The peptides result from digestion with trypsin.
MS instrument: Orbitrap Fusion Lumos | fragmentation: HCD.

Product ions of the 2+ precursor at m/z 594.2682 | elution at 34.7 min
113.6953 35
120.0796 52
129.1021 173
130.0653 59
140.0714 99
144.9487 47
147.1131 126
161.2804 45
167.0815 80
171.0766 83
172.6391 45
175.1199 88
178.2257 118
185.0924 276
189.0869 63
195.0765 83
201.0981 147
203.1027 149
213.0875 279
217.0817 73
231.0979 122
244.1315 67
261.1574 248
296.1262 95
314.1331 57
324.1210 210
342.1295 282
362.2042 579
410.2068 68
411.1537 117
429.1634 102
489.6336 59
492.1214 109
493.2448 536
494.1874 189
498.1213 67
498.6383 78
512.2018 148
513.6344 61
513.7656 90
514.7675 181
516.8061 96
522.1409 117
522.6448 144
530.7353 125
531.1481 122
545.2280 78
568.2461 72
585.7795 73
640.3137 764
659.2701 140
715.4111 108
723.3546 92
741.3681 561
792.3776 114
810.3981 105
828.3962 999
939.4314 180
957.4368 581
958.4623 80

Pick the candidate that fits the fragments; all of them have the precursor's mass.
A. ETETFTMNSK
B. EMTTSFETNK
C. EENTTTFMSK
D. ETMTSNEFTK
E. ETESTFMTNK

The answer is E, ETESTFMTNK. Matched fragment ions of the b and y series: 4 for A, 3 for B, 1 for C, 3 for D and 9 for E.

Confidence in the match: 99%
Assignments: 147.1131 -> y1; 261.1574 -> y2; 362.2042 -> y3; 493.2448 -> y4; 640.3137 -> y5; 741.3681 -> y6; 828.3962 -> y7; 957.4368 -> y8; 231.0979 -> b2; 129.1021 -> y1-H2O; 244.1315 -> y2-NH3; 723.3546 -> y6-H2O; 939.4314 -> y8-H2O; 213.0875 -> b2-H2O; 342.1295 -> b3-H2O; 429.1634 -> b4-H2O; 203.1027 -> a2; 171.0766 -> int. ST-H2O; 189.0869 -> int. ST; 217.0817 -> int. ES; 120.0796 -> immonium F